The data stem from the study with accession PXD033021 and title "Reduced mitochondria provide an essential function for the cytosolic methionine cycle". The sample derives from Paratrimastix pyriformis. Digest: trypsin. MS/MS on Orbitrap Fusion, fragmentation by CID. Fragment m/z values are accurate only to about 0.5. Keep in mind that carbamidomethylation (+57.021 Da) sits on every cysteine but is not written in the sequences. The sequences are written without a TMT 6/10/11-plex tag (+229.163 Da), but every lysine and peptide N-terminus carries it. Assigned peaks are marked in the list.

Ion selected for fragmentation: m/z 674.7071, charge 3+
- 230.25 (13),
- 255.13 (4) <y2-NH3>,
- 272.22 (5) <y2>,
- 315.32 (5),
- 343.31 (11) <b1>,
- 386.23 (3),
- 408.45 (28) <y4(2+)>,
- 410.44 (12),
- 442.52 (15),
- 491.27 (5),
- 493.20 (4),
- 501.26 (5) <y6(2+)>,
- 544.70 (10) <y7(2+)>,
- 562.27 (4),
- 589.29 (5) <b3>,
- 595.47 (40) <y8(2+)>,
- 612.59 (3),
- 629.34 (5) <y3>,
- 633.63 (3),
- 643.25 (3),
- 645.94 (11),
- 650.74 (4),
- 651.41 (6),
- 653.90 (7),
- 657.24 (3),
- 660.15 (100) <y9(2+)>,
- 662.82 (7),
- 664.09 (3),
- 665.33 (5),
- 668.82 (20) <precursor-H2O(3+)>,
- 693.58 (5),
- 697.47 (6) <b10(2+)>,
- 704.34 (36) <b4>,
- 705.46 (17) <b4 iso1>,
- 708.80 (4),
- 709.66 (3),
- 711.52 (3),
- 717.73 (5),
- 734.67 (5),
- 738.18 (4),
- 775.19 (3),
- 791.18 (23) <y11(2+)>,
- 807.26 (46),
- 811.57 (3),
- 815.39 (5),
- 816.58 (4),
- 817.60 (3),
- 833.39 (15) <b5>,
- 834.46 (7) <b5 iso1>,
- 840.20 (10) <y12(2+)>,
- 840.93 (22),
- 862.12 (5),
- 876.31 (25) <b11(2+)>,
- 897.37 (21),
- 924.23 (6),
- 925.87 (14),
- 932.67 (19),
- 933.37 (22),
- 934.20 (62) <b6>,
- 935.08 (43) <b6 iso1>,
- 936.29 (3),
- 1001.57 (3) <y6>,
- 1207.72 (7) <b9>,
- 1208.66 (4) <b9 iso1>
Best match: LVFDETSGEWKPR, 0.99
Mods: only the fixed ones; Error: +0.3 ppm; Explained intensity: 61%; Bond coverage: 10 of 12; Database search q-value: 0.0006; Protein match: Ribosomal biogenesis regulatory protein (PAPYR_5147, A0ABQ8UJU4); Protein's organism: Paratrimastix pyriformis; Measured neutral mass: 2021.099 Da; Order not shown by the fragments: G8-E9, P12-R13